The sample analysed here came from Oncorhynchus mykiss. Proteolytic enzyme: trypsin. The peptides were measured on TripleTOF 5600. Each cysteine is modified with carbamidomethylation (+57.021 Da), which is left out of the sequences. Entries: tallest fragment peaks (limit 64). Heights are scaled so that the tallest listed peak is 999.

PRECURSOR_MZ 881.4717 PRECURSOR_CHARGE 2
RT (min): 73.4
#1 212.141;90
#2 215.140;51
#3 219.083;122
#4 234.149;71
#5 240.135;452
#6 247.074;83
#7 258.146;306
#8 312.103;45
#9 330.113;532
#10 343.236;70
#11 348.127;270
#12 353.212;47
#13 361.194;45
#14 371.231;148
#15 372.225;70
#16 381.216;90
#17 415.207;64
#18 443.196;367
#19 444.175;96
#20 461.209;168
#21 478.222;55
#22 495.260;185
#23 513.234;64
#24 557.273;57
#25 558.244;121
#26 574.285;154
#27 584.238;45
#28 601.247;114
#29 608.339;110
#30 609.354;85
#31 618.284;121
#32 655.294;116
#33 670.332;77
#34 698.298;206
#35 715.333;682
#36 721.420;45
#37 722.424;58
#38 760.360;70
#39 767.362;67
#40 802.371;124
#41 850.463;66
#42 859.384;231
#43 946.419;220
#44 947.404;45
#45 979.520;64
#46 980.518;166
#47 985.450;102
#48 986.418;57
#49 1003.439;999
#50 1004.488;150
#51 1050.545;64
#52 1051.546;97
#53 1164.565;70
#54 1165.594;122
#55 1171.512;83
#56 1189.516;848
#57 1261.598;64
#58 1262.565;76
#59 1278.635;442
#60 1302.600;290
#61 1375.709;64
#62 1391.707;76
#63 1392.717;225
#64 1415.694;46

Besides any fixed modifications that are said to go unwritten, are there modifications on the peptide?
No, none to report.

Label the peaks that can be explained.
234.149 → y2
381.216 → y3
495.260 → y4
608.339 → y5
721.420 → y6
850.463 → y7
979.520 → y8
1050.545 → y9
1278.635 → y11
1391.707 → y12
258.146 → b3
371.231 → b4
478.222 → y4-NH3
574.285 → y10-NH3^2
1261.598 → y11-NH3
240.135 → b3-H2O
353.212 → b4-H2O
343.236 → a4
444.175 → int. NAEE

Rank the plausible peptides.
GTVLINNAEELLNFSK (high)

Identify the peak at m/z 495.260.
m/z 495.260 represents y4, namely the last 4 residues (NFSK), charge 1+.

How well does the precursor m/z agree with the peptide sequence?
A theoretical m/z of 881.4727 puts the error at -1.1 ppm.

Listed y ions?
y2, y3, y4, y5, y6, y7, y8, y9, y11 and y12.